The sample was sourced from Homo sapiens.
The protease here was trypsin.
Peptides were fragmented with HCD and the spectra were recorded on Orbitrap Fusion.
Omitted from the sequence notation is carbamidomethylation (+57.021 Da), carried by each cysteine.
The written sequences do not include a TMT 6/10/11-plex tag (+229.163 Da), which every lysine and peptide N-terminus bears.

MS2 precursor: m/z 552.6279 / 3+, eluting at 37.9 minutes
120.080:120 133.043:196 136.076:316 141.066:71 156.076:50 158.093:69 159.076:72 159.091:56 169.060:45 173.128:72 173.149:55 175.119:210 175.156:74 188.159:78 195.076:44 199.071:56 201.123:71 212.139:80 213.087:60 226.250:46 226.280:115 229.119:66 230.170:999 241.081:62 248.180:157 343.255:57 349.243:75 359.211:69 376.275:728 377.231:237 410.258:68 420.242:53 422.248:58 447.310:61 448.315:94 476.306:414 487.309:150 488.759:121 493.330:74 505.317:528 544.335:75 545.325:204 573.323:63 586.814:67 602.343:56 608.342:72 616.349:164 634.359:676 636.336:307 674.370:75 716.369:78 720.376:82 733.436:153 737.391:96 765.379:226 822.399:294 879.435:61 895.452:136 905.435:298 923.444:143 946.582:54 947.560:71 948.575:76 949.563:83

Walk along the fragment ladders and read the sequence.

Converting the precursor at m/z 552.6279 (3+) to neutral mass gives 1654.862 Da.

y ladder, starting at 19.018 for water plus a proton, read from the C-terminus:
y1 376.275: +357.257 = K(+229.16)
y2 505.317: +129.042 = E
y3 634.359: +129.042 = E
The last y ion falls 1021.51 short of MH+, which corresponds to unidentified residues

From the N-terminus, the b series, with one proton (1.007) as its origin:
b2 476.306: +475.299 = possibly F + V, after taking off the terminal +229.16
b3 636.336: +160.030 = C(+57.02)
b4 765.379: +129.043 = E
b5 822.399: +57.020 = G
b6 923.444: +101.045 = T

Between the cleavages of b 923.444 and y 634.359, by the precursor mass: 99.07 = V

These singly charged ions give only part of the sequence: [475.299]CEGTVEEK.

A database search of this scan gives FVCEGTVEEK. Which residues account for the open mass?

475.299 = [TMT6plex]-FV (calculated 475.300)
Total: 1654.864 Da calculated, 1654.862 Da from the precursor.

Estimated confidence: confident
Assignments: imm F 120.080, imm C(cam) 133.043, internal-GT-H2O 141.066, internal-GT 159.076, internal-TV-CO 173.128, internal-TV 201.123, internal-VE 229.119, cleaved tag 230.170, a1 349.243, y1 376.275, a2 448.315, b2 476.306, y2-H2O 487.309, y2 505.317, a3 608.342, y3-H2O 616.349, y3 634.359, b3 636.336, b4 765.379, b5 822.399, a6 895.452, b6-H2O 905.435, b6 923.444